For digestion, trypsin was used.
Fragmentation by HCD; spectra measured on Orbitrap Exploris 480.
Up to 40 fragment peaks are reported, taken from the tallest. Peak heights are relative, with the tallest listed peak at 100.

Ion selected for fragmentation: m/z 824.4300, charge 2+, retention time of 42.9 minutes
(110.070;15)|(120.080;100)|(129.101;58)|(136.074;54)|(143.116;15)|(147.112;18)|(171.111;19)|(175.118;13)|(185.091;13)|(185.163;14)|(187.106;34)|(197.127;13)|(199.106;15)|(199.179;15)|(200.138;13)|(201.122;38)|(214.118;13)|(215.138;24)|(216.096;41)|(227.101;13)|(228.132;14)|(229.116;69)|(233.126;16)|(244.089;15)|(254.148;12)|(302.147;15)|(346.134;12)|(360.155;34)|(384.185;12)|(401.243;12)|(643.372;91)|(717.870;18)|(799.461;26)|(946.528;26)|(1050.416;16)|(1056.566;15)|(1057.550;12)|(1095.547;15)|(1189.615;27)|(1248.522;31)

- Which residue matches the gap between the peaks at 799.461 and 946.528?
  The residue matching the gap of 147.067 is phenylalanine (F), residue mass 147.068.

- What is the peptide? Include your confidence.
  1. DLMVNEFGVPASQLK | fairly high

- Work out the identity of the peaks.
  120.080 Imm-F; 129.101 y1-H2O; 147.112 y1; 197.127 internal VP; 201.122 a2; 214.118 internal VN; 216.096 internal SQ; 229.116 b2; 244.089 internal NE; 254.148 internal GVP; 360.155 b3; 384.185 internal PASQ; 643.372 y6; 799.461 y8; 946.528 y9; 1057.550 y10-H2O; 1189.615 y11

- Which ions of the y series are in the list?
  y1, y6, y8, y9 and y11.

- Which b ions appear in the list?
  b2 and b3.

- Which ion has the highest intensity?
  The identity of the m/z 120.080 peak is Imm-F: the immonium ion of phenylalanine.